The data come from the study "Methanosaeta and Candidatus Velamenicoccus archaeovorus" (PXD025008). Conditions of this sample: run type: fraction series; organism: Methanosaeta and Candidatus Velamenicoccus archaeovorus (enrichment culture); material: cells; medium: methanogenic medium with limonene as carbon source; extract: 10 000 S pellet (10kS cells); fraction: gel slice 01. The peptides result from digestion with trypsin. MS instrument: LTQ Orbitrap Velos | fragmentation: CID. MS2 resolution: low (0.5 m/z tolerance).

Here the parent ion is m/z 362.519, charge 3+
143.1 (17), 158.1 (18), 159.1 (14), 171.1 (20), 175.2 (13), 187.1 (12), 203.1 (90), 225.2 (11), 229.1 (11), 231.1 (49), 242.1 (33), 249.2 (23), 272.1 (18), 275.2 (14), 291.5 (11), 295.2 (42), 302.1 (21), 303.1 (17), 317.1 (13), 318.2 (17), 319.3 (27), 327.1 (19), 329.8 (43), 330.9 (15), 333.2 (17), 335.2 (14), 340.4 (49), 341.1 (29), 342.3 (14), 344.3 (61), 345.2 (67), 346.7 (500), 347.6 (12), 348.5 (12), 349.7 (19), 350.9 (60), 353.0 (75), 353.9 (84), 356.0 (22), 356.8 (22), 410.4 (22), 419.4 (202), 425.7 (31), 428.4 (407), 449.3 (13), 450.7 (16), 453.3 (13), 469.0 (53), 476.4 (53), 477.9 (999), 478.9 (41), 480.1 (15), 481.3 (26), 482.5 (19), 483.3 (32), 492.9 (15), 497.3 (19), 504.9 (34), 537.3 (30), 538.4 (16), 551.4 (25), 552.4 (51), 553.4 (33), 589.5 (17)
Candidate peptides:
* MVEHLSQNK, favoured, 70%
* something unlisted, outside chance, 30%
Ion assignments:
y(8)++ 477.9
y(7)++ 428.4
y(7)-H2O++ 419.4
a(2)+ 203.1
b(2)+ 231.1
y(5)++ 295.2
b(4)++ 249.2